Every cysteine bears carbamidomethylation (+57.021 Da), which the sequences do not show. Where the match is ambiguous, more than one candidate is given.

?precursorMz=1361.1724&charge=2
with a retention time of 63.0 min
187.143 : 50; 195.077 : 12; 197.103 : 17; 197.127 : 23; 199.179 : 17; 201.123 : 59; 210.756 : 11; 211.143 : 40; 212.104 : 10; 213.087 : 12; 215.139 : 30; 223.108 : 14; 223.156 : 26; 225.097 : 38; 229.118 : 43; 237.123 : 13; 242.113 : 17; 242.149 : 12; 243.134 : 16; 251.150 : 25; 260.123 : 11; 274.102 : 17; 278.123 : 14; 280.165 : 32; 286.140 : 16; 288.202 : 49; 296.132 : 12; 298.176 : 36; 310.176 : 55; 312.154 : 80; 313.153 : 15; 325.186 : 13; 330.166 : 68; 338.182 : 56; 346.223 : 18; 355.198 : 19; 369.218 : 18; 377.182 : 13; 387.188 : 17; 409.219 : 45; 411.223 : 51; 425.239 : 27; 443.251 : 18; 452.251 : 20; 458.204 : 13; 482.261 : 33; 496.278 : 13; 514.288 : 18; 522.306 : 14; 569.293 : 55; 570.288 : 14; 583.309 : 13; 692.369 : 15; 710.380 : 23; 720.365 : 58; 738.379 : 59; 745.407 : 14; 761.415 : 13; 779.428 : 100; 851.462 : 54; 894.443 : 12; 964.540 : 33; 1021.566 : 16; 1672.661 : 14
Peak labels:
ion	m/z
internal IT-CO	187.143
internal SH-CO	197.103
internal IT-H2O	197.127
a2	201.123
internal PL	211.143
internal DP	213.087
internal IT	215.139
internal HL-CO	223.156
internal SH	225.097
b2	229.118
internal SAT-H2O	242.113
internal HL	251.150
internal SAT	260.123
internal PLS-H2O	280.165
internal IGD	286.140
internal PLS	298.176
y2	310.176
b3-H2O	312.154
b3	330.166
internal SHL	338.182
internal LASH	409.219
y3	411.223
b4-H2O	425.239
b4	443.251
y4	482.261
b5-H2O	496.278
b5	514.288
y5	569.293
b6-H2O	583.309
a7	710.380
b7-H2O	720.365
b7	738.379
y7-H2O	761.415
y7	779.428
b8	851.462
b9	964.540
b10	1021.566
Candidate: DITLASHLIGDM[Oxidation]SGATIDDPLSATYK
Assignment confidence: 0.99
PTMs: oxidation on M12
Molecular formula: C117H189N29O43S
Observed mass: 2720.330 Da
Order taken from the database: D1-I2, S6-H7, D11-D19, P20-L21, Y25-K26

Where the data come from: Digested with trypsin. Acquired with HCD fragmentation.